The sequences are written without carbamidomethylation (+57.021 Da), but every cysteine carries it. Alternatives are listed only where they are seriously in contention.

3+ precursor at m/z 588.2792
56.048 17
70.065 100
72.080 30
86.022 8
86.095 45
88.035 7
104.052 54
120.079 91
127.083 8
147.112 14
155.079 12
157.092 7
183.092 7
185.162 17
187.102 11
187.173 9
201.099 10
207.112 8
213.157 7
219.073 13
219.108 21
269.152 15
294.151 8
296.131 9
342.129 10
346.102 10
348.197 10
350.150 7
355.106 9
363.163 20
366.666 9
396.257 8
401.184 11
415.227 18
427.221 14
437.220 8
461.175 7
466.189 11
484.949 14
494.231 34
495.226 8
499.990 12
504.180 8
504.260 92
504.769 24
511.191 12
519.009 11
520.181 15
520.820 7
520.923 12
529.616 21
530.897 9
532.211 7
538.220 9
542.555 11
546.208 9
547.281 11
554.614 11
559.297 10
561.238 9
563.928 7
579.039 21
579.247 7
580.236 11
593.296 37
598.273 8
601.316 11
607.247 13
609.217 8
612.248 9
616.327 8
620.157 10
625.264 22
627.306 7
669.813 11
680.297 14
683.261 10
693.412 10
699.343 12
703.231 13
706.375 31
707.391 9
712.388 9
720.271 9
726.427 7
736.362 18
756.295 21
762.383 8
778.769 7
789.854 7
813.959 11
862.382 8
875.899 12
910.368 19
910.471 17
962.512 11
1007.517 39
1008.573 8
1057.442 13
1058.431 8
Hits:
#1 FAGSFDMPGFLVSEMK 0.99
Mods: none; Chemical formula: C81H119N17O23S2; Monoisotopic mass: 1761.8106 Da; Error: +2.9 ppm; Explained intensity: 50%; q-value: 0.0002; Precursor neutral mass: 1761.816 Da; Order taken from the database: F1-A2, G3-S4, S13-M15
Ions assigned:
147.11 → y1 +K
494.23 → y4 +SEM
593.30 → y5 +V
706.38 → y6 +L
427.22 → y7^2+ +F
910.47 → y8 +G
1007.52 → y9 +P
504.26 → y9^2+
627.31 → y11^2+ +DM
219.11 → b2 +FA
363.16 → b4 +GS
625.26 → b6 +FD
756.30 → b7 +M
910.37 → b9 +PG
1057.44 → b10 +F
201.10 → b2-H2O
607.25 → b6-H2O
155.08 → int(PG)
185.16 → int(LV-CO)
213.16 → int(LV)
70.07 → immonium P
72.08 → immonium V
86.10 → immonium L/I
104.05 → immonium M
120.08 → immonium F

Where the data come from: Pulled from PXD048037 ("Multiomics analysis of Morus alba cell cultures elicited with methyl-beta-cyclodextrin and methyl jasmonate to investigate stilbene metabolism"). The sample was prepared from Morus alba. Lyophilized cells washed, phenol protein extraction, methanol/ammonium acetate precipitation, trypsin digestion, C18 cleanup; Agilent 1290 UHPLC with AdvanceBio Peptide mapping column, 3-40% ACN gradient, 6550 iFunnel Q-TOF, Auto MS/MS top 20, label-free. Sample conditions: material: suspension culture cells; extract: total protein, phenol extraction, tryptic digest; time: 72 h. Proteins were proteolysed with trypsin. The fragmentation method was CID, and the measurements were made on 6550 iFunnel Q-TOF LC/MS.